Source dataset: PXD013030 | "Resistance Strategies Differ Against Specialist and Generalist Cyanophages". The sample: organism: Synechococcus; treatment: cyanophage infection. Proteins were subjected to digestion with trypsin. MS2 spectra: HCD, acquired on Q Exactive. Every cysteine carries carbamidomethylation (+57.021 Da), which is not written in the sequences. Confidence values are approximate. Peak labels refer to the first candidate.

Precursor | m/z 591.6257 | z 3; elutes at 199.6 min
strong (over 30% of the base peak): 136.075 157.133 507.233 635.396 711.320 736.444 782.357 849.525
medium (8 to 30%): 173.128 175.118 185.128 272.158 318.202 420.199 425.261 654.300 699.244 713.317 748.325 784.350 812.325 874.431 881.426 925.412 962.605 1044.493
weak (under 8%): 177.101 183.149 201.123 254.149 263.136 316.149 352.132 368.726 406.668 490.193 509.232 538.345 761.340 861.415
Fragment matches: y1 at 175.118; y3 at 420.199; y4 at 507.233; y5 at 654.300; y6 at 711.320; y7 at 782.357; y8 at 881.426; y9 at 1044.493; b2 at 185.128; b3 at 272.158; b3-H2O at 254.149; b9-H2O at 874.431; a2 at 157.133; internal LS-CO at 173.128; internal LS at 201.123; internal YV at 263.136; internal SID at 316.149; immonium Y at 136.075
Peptide: ALSIDAGTYVAGFSNMR (0.99)
PTMs: none
Molecular formula: C77H121N21O25S
Monoisotopic mass: 1771.8563 Da
Cleavages seen: 10 of 16
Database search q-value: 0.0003